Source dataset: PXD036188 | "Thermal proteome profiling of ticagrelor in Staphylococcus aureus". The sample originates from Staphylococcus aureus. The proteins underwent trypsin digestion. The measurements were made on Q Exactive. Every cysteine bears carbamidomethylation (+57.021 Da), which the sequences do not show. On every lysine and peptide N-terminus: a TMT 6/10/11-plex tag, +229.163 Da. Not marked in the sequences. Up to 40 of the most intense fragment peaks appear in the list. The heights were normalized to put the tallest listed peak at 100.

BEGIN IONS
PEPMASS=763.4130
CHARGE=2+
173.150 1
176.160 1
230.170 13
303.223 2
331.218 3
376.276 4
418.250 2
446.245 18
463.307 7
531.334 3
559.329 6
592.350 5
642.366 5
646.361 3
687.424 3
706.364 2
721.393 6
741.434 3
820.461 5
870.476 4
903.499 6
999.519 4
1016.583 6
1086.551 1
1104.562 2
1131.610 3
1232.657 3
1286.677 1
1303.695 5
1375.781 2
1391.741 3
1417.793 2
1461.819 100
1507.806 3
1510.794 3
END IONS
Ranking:
- TDLM[Oxidation]VEESK: near certain, 99%
Mods: oxidation on M4
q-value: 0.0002
Source protein: 6-phosphogluconate dehydrogenase, decarboxylating (gnd, Q931R3)
Order not fixed by the main ion series: none
Annotated peaks:
ion	m/z
y1	376.276
y2	463.307
y3	592.350
y4	721.393
y5	820.461
b1	331.218
b2	446.245
b3	559.329
b4	706.364
y6-CH4SO	903.499
y7-CH4SO	1016.583
y8-CH4SO	1131.610
b4-CH4SO	642.366
b5-CH4SO	741.434
b6-CH4SO	870.476
b7-CH4SO	999.519
b8-CH4SO	1086.551
a1	303.223
a2	418.250
a3	531.334
cleaved tag	230.170